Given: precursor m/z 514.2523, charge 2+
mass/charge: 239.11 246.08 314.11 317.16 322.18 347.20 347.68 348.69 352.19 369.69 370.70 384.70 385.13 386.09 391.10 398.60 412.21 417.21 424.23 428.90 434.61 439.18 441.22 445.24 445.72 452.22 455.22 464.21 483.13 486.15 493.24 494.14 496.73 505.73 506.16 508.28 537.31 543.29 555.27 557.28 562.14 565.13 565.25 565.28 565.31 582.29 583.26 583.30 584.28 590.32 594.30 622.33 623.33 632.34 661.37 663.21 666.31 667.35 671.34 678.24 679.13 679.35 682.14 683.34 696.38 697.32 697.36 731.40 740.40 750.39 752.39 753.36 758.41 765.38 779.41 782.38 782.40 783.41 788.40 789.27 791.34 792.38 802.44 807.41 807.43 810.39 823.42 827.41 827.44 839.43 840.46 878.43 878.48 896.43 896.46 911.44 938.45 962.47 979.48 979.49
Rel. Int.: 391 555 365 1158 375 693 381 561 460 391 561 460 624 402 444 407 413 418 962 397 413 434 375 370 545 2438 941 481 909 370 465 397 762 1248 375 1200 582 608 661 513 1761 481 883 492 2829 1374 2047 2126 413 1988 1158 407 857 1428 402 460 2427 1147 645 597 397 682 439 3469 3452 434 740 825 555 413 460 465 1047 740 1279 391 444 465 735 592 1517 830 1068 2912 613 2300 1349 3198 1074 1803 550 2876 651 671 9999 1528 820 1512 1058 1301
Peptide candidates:
1) MGGVTHIGGQA (99%)
Monoisotopic mass: 1026.4917 Da
Precursor error: -1.6 ppm
Protein's organism: Caulobacter vibrioides
Measured neutral mass: 1026.490 Da
Specificity: one end was not made by the enzyme
Residues the ladder does not order: I7-G8
Peaks accounted for:
y5: 445.24
y6: 582.29
y7: 683.34
y8: 782.40
y9: 839.43
y10: 896.46
b6: 583.26
b8: 753.36
b9: 810.39
b10: 938.45
y6-NH3: 565.28
y7-NH3: 666.31
y8-NH3: 765.38
y10-H2O: 878.43
b6-H2O: 565.25
b9-H2O: 792.38
precursor-NH3++: 505.73
int(THI): 352.19

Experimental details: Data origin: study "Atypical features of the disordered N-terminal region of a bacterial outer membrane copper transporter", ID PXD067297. Biological source: Caulobacter vibrioides NA1000. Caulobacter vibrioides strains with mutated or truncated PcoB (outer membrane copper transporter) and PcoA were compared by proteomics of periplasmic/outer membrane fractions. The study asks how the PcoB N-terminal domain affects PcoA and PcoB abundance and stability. Sample conditions: strain: NA1000; medium: PYE. Proteolytic enzyme: trypsin. MS/MS acquired on timsTOF Pro.